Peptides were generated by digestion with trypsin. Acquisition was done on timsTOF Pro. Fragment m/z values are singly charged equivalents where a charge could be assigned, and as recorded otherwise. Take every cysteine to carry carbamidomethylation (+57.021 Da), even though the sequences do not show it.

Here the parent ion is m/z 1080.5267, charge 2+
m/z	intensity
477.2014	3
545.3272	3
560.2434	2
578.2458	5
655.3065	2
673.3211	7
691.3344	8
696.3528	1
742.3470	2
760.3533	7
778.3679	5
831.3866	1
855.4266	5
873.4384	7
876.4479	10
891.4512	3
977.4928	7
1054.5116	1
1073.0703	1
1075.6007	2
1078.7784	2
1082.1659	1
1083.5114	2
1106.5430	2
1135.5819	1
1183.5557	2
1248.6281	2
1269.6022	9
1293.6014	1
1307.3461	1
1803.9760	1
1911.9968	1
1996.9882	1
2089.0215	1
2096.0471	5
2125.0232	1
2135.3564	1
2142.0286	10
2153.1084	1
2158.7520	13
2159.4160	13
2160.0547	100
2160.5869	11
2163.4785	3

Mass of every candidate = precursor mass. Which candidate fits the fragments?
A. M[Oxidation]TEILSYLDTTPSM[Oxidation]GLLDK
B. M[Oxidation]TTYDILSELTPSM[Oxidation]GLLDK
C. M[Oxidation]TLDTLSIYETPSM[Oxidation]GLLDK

C, M[Oxidation]TLDTLSIYETPSM[Oxidation]GLLDK.

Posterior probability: 99%
Fragment assignments: 545.33: y5 | 876.45: y8 | 977.49: y9 | 1106.54: y10 | 1269.60: y11 | 477.20: b4 | 578.25: b5 | 691.33: b6 | 778.37: b7 | 891.45: b8 | 1054.51: b9 | 1183.56: b10 | 560.24: b5-H2O | 673.32: b6-H2O | 760.35: b7-H2O | 873.44: b8-H2O | 2160.05: precursor